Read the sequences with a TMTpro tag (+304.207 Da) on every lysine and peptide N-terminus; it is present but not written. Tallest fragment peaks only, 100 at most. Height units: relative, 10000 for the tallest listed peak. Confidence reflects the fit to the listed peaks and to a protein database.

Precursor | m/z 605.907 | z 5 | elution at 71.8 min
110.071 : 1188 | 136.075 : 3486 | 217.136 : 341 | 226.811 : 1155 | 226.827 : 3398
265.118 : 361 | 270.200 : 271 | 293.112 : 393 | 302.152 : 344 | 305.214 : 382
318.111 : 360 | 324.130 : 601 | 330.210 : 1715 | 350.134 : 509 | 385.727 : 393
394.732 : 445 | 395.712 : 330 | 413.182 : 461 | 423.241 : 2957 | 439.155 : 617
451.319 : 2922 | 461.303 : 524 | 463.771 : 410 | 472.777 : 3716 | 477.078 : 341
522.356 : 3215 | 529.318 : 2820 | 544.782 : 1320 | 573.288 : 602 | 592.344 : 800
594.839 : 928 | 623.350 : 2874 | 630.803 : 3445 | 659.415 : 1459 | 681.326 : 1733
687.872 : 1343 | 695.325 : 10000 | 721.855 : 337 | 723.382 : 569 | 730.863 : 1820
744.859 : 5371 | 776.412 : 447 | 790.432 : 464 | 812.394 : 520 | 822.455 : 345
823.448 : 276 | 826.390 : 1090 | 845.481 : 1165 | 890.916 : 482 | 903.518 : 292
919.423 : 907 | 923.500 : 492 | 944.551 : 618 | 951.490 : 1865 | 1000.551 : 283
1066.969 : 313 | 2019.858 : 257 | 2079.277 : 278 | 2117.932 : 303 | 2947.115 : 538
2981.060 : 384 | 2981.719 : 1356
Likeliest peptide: GVMMVEHGDEVYEGMIVGEHAK
Confidence: almost certain
Theoretical neutral mass: 3024.5004 Da
Share of listed intensity explained: 80%
Backbone bonds with an ion: 20 of 21
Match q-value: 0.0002
Protein match: Large ribosomal subunit assembly factor BipA (typA, Q6MRF0)
Observed mass: 3024.499 Da
Stretches of unproven order: G1-V2
Peak identities: 110.07: immonium H | 136.08: immonium Y | 265.12: YE-CO internal | 293.11: YE internal | 302.15: GMI internal | 305.21: whole tag | 318.11: EGM internal | 324.13: EHG internal | 330.21: y3^2+ | 350.13: YEG internal | 385.73: y4-H2O^2+ | 394.73: y4^2+ | 423.24: y5^2+ | 439.16: EHGD internal | 451.32: y1 | 461.30: b2 | 463.77: y6-H2O^2+ | 472.78: y6^2+ | 522.36: y2 | 529.32: y7^2+ | 544.78: b7^2+ | 573.29: b8^2+ | 592.34: b3 | 594.84: y8^2+ | 623.35: y9^2+ | 630.80: b9^2+ | 659.42: y3 | 687.87: y10^2+ | 695.33: b10^2+ | 723.38: b4 | 744.86: b11^2+ | 822.46: b5 | 826.39: b12^2+ | 845.48: y5 | 890.92: b13^2+ | 919.42: b14^2+ | 923.50: a6 | 944.55: y6 | 951.49: b6

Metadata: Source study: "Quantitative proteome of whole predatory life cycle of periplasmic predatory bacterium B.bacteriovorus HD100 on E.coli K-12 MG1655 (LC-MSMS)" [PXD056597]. The analysed material came from Bdellovibrio bacteriovorus HD100. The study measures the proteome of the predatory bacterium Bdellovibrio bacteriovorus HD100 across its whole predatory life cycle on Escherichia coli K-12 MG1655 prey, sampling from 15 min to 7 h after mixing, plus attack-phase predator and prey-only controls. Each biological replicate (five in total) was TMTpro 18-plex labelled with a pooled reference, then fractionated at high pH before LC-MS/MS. Recorded for this sample: strain: HD100 and K-12 MG1655; material: cell pellet; genotype: wild type; medium: Ca/HEPES buffer. Digestion enzyme: trypsin. What were the spectra measured on? Orbitrap Fusion Lumos.